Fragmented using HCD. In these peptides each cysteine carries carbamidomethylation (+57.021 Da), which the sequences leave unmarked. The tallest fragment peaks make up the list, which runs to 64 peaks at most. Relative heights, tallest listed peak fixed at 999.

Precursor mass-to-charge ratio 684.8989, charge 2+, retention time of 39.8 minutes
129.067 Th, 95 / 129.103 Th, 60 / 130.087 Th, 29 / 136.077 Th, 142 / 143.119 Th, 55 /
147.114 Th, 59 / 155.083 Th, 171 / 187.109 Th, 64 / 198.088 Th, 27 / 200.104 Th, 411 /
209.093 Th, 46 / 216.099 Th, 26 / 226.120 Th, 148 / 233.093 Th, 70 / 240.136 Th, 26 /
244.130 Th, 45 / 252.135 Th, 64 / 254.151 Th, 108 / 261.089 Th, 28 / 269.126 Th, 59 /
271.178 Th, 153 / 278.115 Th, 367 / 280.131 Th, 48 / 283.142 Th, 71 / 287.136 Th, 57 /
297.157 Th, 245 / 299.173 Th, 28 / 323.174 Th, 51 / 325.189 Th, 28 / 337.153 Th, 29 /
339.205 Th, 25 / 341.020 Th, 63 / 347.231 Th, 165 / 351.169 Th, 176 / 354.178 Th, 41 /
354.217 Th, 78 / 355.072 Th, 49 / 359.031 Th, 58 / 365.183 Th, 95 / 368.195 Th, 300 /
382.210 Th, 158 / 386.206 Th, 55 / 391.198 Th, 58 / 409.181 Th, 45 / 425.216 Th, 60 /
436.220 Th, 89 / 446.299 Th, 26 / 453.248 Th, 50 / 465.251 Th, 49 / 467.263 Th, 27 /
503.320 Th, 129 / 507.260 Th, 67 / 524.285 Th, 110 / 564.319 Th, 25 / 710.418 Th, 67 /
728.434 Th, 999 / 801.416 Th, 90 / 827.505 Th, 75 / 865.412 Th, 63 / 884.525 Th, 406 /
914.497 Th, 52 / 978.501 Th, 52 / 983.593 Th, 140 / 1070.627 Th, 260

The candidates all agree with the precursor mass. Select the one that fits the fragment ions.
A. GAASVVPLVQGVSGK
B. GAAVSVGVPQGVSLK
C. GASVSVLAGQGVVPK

The peptide is GAAVSVGVPQGVSLK (B).

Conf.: 99%
Matched peaks: b2 (129.067), y1-18 (129.103), y1-17 (130.087), y1 (147.114), VS internal (187.109), b3 (200.104), PQ internal (226.120), SVG internal (244.130), GVP internal (254.151), a4 (271.178), PQG internal (283.142), b4 (299.173), VPQ internal (325.189), y3 (347.231), b5-18 (368.195), GVPQ internal (382.210), b5 (386.206), y4 (446.299), b6-18 (467.263), y5 (503.320), b7-18 (524.285), y7-18 (710.418), y7 (728.434), y8 (827.505), y9 (884.525), y10 (983.593), y11 (1070.627)